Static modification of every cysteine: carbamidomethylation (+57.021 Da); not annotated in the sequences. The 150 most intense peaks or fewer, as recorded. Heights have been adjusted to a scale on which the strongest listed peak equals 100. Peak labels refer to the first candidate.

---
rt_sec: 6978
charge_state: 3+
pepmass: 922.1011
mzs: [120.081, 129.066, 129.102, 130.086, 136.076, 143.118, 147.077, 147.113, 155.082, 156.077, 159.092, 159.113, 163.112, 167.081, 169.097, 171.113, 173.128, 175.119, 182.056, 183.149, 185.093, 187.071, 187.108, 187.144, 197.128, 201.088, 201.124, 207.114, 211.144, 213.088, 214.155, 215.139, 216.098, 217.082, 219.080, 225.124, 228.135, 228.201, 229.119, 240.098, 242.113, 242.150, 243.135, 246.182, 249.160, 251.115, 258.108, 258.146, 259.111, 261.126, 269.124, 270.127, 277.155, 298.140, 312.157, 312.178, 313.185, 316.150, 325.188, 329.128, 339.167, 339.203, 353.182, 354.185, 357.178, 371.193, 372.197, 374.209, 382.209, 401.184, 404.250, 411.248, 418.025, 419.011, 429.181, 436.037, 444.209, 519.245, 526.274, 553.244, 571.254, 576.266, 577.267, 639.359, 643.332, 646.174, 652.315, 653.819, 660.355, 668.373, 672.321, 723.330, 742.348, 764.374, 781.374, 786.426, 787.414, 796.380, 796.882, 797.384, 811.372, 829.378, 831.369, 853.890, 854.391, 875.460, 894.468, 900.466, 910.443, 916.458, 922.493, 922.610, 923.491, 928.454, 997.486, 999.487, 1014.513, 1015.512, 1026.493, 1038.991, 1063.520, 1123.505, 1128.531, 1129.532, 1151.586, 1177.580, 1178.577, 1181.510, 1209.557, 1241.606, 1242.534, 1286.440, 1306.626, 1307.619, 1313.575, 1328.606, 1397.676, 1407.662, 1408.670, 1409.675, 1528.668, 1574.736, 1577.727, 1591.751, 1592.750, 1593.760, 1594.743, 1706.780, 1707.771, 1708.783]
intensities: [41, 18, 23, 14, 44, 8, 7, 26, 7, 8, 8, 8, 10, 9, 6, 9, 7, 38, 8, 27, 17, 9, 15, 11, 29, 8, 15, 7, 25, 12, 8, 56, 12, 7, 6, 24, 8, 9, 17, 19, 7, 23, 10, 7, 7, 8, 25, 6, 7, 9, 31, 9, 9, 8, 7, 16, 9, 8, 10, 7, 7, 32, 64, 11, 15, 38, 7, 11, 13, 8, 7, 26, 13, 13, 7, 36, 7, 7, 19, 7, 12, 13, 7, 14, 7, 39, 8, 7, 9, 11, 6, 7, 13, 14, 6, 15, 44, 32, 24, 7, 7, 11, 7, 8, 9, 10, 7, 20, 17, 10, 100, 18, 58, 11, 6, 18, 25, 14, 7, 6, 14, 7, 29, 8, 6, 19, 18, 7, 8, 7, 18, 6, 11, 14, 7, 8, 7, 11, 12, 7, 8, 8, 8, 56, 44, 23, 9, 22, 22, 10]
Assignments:
| m/z | ion |
|---|---|
| 120.081 | immonium F |
| 136.076 | immonium Y |
| 175.119 | y1 |
| 215.139 | a2 |
| 225.124 | b2-H2O |
| 243.135 | b2 |
| 298.140 | int SVE-H2O |
| 312.178 | y2 |
| 316.150 | int SVE |
| 339.167 | int VEQ-H2O |
| 353.182 | b3-H2O |
| 354.185 | b3-H2O iso1 |
| 357.178 | int VEQ |
| 371.193 | b3 |
| 372.197 | b3 iso1 |
| 411.248 | y3 |
| 444.209 | int SVEQ |
| 526.274 | y4 |
| 571.254 | b5-H2O |
| 639.359 | y5 |
| 653.819 | y10++ |
| 786.426 | y6 |
| 796.380 | y13++ |
| 796.882 | y13++ iso1 |
| 797.384 | y13++ iso2 |
| 853.890 | y14++ |
| 854.391 | y14++ iso1 |
| 900.466 | y7 |
| 910.443 | y15++ |
| 997.486 | y8-NH3 |
| 1014.513 | y8 |
| 1015.512 | y8 iso1 |
| 1038.991 | y17++ |
| 1177.580 | y9 |
| 1178.577 | y9 iso1 |
| 1306.626 | y10 |
| 1307.619 | y10 iso1 |
| 1407.662 | y11 |
| 1408.670 | y11 iso1 |
| 1409.675 | y11 iso2 |
| 1574.736 | y13-NH3 |
| 1591.751 | y13 |
| 1592.750 | y13 iso1 |
| 1593.760 | y13 iso2 |
| 1706.780 | y14 |
| 1707.771 | y14 iso1 |
| 1708.783 | y14 iso2 |
Likeliest peptide: EIQMSVEQIDPSTEYNNFIDVHR
Probability correct: 99%
Modifications: none | Elemental formula: C119H182N32O42S | Explained intensity: 40% | Protein: Tyrosine-protein kinase Fer (FER, P16591) | Residues: 246-268 | Order not shown by the fragments: E1-I2, M4-V6, E7-Q8, P11-S12

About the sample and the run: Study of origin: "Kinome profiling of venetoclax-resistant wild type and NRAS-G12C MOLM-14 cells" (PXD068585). Organism(s): Homo sapiens. Digestion: trypsin. Note that the data were acquired on Q Exactive HF with HCD fragmentation.